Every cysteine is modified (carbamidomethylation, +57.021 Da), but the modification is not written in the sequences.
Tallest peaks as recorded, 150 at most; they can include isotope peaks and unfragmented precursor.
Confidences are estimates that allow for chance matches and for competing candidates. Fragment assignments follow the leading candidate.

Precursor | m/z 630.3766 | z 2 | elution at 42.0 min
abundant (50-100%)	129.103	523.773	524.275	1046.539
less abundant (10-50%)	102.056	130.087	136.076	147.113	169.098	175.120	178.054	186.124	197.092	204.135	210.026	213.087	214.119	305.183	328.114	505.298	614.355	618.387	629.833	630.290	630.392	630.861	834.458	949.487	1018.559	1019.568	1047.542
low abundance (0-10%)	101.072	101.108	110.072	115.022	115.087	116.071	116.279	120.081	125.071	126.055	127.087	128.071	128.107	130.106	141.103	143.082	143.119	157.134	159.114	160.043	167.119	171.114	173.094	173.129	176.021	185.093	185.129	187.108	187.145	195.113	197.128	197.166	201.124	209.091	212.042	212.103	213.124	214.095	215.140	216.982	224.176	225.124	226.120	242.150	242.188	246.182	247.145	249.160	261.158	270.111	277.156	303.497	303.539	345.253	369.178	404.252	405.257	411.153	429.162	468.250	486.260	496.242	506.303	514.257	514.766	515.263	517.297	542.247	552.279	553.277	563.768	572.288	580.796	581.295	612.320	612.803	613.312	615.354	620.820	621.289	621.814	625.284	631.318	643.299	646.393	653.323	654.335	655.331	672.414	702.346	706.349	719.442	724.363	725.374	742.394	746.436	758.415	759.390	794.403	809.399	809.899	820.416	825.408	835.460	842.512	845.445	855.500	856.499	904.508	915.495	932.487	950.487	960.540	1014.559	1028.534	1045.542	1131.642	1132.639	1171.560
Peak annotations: 147.113 y1, 246.182 y2, 345.253 y3, 517.297 y5, 614.355 y6, 855.500 y8, 1018.559 y9, 1131.642 y10, 242.188 b2, 646.393 b5, 915.495 b8, 1014.559 b9, 129.103 y1-H2O, 130.087 y1-NH3, 224.176 b2-H2O, 101.108 a1, 101.072 immonium Q, 136.076 immonium Y, 130.106 y1-H2O isotope, 615.354 y6 isotope, 856.499 y8 isotope, 1019.568 y9 isotope, 1132.639 y10 isotope
Likeliest peptide: KLYIQPGDVVK
Reliability: 0.90
Error: +8.0 ppm
From protein: Efflux RND transporter periplasmic adaptor subunit (KB449_16190, A0ABT6TI65)
Residues: 103-113
Neutral mass: 1258.739 Da

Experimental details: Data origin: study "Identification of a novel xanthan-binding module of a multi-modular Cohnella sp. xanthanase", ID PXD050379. This one is from Cohnella sp. Proteins were proteolysed with trypsin. Mass spectrometer: Q Exactive HF. Fragmentation method: HCD.